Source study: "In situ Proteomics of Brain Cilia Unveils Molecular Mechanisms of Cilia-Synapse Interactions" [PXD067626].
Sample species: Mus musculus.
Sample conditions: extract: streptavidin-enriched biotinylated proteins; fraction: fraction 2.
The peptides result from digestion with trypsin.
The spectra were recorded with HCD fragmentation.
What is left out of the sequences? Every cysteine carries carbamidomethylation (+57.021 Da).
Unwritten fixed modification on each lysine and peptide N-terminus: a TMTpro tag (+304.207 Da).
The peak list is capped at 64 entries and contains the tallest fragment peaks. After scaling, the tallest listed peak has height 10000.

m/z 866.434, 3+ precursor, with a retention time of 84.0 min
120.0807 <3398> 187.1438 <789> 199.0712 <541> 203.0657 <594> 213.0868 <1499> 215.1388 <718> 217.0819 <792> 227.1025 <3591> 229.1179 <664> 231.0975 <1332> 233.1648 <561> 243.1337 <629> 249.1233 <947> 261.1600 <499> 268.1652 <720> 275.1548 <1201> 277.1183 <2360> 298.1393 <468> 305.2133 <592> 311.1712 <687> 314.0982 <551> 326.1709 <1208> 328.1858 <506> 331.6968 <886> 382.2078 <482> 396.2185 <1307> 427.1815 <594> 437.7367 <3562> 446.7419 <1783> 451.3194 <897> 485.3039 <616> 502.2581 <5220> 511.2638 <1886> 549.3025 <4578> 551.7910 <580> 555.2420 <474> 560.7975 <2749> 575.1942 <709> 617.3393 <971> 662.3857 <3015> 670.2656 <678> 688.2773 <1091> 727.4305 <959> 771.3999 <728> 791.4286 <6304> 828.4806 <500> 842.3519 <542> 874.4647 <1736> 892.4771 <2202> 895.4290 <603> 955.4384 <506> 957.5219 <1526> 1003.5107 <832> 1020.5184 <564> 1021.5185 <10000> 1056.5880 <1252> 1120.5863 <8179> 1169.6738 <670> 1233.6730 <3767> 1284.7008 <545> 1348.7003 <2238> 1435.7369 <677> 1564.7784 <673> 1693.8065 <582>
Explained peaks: 549.3025: b2 | 662.3857: b3 | 791.4286: b4 | 892.4771: b5 | 1021.5185: b6 | 1120.5863: b7 | 1233.6730: b8 | 1348.7003: b9 | 1435.7369: b10 | 1564.7784: b11 | 1693.8065: b12 | 227.1025: y2-H2O | 485.3039: b2-CH4SO | 727.4305: b4-CH4SO | 828.4806: b5-CH4SO | 874.4647: b5-H2O | 957.5219: b6-CH4SO | 1003.5107: b6-H2O | 1056.5880: b7-CH4SO | 1169.6738: b8-CH4SO | 1284.7008: b9-CH4SO | 187.1438: internal-TI-CO | 199.0712: internal-SE-H2O | 203.0657: internal-DS | 213.0868: internal-ET-H2O | 215.1388: internal-TI | 217.0819: internal-SE | 229.1179: internal-EV | 231.0975: internal-ET | 233.1648: internal-IF-CO | 243.1337: internal-LE | 249.1233: internal-FE-CO | 261.1600: internal-IF | 277.1183: internal-FE | 328.1858: internal-VLD | 120.0807: imm(F) | 305.2133: whole tag
Top candidate: PM(+15.99)LETEVLDSEEGGLATIFEP
Reliability: 98%
Other contenders: -
Modified residues: oxidation on M2
Theoretical neutral mass: 2596.2791 Da
Backbone bonds with an ion: 11 of 20
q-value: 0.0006
Source protein: Exportin-5 (Xpo5, Q924C1)
Taxon: Mus musculus
Residues whose order the peaks leave open: P1-M2, G13-P21